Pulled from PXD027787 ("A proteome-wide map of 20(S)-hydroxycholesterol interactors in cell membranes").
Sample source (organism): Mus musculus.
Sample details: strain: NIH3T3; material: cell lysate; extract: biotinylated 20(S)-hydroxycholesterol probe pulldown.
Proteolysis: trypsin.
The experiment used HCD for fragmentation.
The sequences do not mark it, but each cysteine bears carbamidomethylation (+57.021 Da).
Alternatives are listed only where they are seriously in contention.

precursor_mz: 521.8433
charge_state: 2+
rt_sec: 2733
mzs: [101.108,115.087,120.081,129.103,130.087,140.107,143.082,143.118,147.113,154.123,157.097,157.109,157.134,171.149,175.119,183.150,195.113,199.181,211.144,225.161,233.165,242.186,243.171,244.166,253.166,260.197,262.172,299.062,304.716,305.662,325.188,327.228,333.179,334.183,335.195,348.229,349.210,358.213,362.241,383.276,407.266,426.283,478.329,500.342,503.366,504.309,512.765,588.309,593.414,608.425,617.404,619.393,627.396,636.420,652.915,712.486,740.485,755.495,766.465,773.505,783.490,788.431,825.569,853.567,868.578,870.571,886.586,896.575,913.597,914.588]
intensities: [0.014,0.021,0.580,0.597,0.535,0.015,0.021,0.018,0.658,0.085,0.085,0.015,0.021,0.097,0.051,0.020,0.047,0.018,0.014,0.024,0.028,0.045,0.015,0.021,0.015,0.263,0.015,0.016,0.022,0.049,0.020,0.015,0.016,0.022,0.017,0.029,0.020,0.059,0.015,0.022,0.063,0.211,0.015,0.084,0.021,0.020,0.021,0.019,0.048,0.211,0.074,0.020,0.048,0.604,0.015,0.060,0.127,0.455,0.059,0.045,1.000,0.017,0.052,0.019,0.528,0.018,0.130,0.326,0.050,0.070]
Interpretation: (carb)-IIRPIFLK, favoured; alternatively (carb)-LLRPLFIK, outside chance
I/L variants: identical fragment masses.
Assignments under the best match: 783.490 [b(6)], 147.113 [y(1)], 636.420 [b(5)], 129.103 [a(1)], 120.081 [immonium F], 130.087 [y(1)-NH3], 868.578 [a(7)], 755.495 [a(6)], 896.575 [b(7)], 260.197 [y(2)], 426.283 [b(3)], 608.425 [a(5)], 886.586 [y(7)], 157.097 [b(1)], 617.404 [y(5)], 407.266 [y(3)], 358.213 [internal PIF], 766.465 [b(6)-NH3], 242.186 [a(2)], 773.505 [y(6)], 619.393 [b(5)-NH3], 183.150 [internal PI-CO], 253.166 [b(4)-H2O(2+)], 243.171 [y(2)-NH3], 262.172 [b(4)(2+)], 211.144 [internal PI], 101.108 [immonium K]